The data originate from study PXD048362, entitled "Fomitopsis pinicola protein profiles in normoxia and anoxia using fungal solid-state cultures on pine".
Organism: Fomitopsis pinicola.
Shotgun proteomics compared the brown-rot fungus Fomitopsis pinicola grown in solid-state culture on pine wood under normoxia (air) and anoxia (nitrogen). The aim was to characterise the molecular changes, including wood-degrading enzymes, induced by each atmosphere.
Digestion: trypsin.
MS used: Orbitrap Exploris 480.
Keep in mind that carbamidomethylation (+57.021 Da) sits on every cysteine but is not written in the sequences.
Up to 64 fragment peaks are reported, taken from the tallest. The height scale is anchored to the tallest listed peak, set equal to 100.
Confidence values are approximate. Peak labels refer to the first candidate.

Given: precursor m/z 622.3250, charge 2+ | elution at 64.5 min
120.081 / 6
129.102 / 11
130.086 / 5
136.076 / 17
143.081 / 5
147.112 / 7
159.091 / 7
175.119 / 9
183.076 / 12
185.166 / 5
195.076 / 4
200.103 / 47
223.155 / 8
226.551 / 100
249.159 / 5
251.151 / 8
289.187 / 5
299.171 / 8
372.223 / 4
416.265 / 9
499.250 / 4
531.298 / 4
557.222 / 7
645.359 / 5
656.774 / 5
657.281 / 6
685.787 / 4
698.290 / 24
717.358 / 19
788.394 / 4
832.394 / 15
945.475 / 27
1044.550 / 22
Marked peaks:
  175.119 y1
  416.265 y3
  717.358 y5
  832.394 y6
  945.475 y7
  1044.550 y8
  200.103 b2
  299.171 b3
  183.076 b2-NH3
  159.091 immonium W
Shortlist:
#1 AQVLDWDLQR | 99%
Modified residues: none
Chemical formula: C55H86N16O17
Calculated mass: 1242.6357 Da
Error: -0.2 ppm
Bond coverage: 6 of 9
From protein: Inositol-3-phosphate synthase (FOMPIDRAFT_1022843, S8FW50)
Location: 184-193
Observed mass: 1242.635 Da